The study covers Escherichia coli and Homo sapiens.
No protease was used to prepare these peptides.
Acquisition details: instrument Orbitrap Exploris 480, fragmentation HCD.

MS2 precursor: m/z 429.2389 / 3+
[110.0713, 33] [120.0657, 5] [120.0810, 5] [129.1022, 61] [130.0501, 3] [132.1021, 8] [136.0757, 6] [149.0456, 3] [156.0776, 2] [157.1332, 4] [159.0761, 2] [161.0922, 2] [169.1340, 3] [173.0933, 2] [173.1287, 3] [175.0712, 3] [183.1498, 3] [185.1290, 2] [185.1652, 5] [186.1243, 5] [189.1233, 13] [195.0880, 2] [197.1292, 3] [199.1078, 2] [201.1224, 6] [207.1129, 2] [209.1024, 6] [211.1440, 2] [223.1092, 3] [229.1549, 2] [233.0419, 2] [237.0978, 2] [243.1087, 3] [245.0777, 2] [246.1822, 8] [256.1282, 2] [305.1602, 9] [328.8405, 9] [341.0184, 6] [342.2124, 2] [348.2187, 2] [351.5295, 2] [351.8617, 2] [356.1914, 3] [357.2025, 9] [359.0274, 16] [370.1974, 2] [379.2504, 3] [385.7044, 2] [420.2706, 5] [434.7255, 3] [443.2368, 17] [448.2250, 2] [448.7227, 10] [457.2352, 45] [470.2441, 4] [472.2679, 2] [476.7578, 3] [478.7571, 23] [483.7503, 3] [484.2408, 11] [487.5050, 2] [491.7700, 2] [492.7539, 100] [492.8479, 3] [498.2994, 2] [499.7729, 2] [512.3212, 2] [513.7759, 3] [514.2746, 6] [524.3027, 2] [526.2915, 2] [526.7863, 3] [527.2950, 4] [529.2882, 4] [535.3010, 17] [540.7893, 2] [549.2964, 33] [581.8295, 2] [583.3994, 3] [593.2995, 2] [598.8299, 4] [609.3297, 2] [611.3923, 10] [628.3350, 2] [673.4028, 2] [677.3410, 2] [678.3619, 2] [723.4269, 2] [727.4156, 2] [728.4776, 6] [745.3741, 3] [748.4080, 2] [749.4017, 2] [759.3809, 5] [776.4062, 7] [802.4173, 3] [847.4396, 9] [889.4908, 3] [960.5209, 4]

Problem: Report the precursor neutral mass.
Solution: 1284.695 Da, obtained as 3 × (m/z − 1.00728).

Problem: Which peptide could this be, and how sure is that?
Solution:
1) KRNDYVHALVA, probability 99%

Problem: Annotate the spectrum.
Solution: imm. H (110.0713) | imm. Y (136.0757) | int(AL-CO) (157.1332) | int(AL) (185.1290) | y(2) (189.1233) | int(HA) (209.1024) | b(7)-NH3++ (448.7227) | b(7)++ (457.2352) | b(8)-H2O++ (483.7503) | b(8)-NH3++ (484.2408) | b(8)++ (492.7539) | b(4) (514.2746) | b(9)++ (549.2964) | b(10)++ (598.8299) | b(5) (677.3410) | a(6) (748.4080) | b(6)-NH3 (759.3809) | b(6) (776.4062)

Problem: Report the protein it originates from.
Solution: Protein arginine N-methyltransferase 1 (PRMT1, Q99873, Homo sapiens), residues 276 to 286.

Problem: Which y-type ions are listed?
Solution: y2.

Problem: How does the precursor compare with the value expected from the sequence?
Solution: We calculate m/z 429.2386, so the error is +0.8 ppm.